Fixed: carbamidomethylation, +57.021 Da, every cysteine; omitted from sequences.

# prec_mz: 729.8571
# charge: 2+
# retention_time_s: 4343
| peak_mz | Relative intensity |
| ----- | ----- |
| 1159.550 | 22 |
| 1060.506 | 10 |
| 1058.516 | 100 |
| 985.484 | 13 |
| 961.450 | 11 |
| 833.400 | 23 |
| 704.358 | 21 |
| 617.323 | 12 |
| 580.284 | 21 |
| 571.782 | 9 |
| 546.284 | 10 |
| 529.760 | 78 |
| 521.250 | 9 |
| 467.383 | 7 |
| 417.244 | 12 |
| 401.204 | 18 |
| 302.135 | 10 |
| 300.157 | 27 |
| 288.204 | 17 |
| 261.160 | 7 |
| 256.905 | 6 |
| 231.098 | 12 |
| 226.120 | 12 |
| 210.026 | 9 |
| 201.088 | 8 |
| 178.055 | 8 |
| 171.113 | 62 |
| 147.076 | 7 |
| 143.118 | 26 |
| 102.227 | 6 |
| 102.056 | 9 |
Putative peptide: VAETPQESAEEIR (99%)
Explained intensity: 86%
Backbone bonds with an ion: 10 of 12
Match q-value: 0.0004
Protein: ABC transporter E family member 2 (AXG93_242s1020, A0A176VNR2)
Protein positions: 333-345
Precursor neutral mass: 1457.700 Da
Fragment ions: [(1058.516, "y9"), (529.760, "y9++"), (171.113, "b2"), (300.157, "b3"), (143.118, "a2"), (833.400, "y7"), (1159.550, "y10"), (704.358, "y6"), (580.284, "y10++"), (401.204, "b4"), (288.204, "y2"), (226.120, "internal PQ"), (617.323, "y5"), (417.244, "y3"), (231.098, "internal ET"), (961.450, "y8"), (546.284, "y4"), (302.135, "internal AET"), (102.056, "immonium E"), (521.250, "y9-NH3++"), (201.088, "internal AE")]

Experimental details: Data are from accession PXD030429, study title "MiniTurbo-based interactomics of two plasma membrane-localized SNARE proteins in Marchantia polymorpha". The specimen is from Marchantia polymorpha. The proteins had been digested by trypsin. MS instrument: Q Exactive | fragmentation: HCD.